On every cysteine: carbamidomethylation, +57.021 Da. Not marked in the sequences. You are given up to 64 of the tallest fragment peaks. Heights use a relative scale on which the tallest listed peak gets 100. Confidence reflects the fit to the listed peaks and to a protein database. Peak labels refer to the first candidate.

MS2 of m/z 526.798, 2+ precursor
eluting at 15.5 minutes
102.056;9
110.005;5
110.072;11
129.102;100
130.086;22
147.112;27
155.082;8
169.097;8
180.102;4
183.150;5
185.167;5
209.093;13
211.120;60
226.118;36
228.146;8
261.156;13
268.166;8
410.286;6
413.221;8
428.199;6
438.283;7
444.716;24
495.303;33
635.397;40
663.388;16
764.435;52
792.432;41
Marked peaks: y1 147.11 | y2 261.16 | y8^2+ 413.22 | b2 228.15 | b4 438.28 | b5 495.30 | b7 663.39 | b8 792.43 | y1-H2O 129.10 | y1-NH3 130.09 | b2-NH3 211.12 | a4 410.29 | a7 635.40 | a8 764.44 | int. GP 155.08 | int. PA 169.10 | int. GPA 226.12 | int. PIG 268.17 | E immonium 102.06
Peptide: ARPIGPAENK [firm, 99%]
Mods: none; Calculated mass: 1051.5774 Da; From protein: Multidrug-efflux transporter (HMPREF9195_02028, A0AA87TE65); Neutral mass: 1051.581 Da; Order taken from the database: A1-R2, P3-I4, P6-A7

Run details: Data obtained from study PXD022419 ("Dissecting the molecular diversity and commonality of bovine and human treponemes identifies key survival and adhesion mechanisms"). Experimental condition: material: cell pellet. Enzyme: trypsin. Data were collected on Q Exactive.